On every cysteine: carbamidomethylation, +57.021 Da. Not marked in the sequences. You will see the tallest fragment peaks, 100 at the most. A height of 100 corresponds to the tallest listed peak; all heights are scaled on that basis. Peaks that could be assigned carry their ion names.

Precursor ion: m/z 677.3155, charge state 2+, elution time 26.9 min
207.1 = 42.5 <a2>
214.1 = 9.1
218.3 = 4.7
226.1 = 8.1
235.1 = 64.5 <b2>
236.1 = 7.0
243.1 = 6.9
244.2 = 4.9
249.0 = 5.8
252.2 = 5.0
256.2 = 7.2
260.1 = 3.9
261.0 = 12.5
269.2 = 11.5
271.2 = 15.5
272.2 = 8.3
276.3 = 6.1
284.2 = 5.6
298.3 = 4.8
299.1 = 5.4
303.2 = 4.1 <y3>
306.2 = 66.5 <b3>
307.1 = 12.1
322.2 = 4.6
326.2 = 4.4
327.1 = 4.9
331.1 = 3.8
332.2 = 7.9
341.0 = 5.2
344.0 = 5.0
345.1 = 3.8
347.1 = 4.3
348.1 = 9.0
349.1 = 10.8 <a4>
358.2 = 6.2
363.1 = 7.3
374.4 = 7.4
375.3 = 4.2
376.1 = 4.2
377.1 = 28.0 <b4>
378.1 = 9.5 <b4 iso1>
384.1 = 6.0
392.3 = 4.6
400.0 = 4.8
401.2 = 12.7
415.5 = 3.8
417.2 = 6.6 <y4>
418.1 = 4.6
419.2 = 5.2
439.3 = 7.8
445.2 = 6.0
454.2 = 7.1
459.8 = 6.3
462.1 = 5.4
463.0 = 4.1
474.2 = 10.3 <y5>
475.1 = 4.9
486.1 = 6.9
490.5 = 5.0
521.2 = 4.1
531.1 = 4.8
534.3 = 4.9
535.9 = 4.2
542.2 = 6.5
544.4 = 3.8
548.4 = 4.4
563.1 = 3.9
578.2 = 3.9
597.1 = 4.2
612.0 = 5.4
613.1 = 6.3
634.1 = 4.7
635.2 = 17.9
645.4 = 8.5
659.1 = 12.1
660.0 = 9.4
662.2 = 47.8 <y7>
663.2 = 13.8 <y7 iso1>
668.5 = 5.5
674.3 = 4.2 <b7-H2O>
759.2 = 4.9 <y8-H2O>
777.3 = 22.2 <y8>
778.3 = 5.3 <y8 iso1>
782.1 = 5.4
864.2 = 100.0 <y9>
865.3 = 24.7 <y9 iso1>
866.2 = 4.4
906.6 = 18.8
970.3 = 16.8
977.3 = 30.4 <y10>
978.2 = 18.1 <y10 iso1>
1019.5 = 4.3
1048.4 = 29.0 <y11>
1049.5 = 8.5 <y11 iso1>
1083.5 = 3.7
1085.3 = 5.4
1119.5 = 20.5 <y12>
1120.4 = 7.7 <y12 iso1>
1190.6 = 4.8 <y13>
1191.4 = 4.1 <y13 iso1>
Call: YAAAISDGMGNGAR
Confidence: confident, 99%
Formula: C55H88N18O20S
Mass error: +1.6 ppm
Protein: Stage II sporulation protein E (spoIIE, P37475)
Neutral mass: 1352.616 Da

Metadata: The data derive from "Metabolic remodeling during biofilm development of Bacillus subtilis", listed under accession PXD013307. Material from Bacillus subtilis subsp. subtilis NCIB 3610 = ATCC 6051 = DSM 10 was analysed. Cell pellets lysed in 6 M guanidine HCl with heating, methanol precipitation, reduction/alkylation (TCEP/CAA) in urea, overnight trypsin digestion, Strata-X desalting; peptides analysed by nanoLC-MS/MS on Orbitrap instruments. Protease used: trypsin. MS2 fragmentation method: HCD. Fragment tolerance: 0.5 m/z.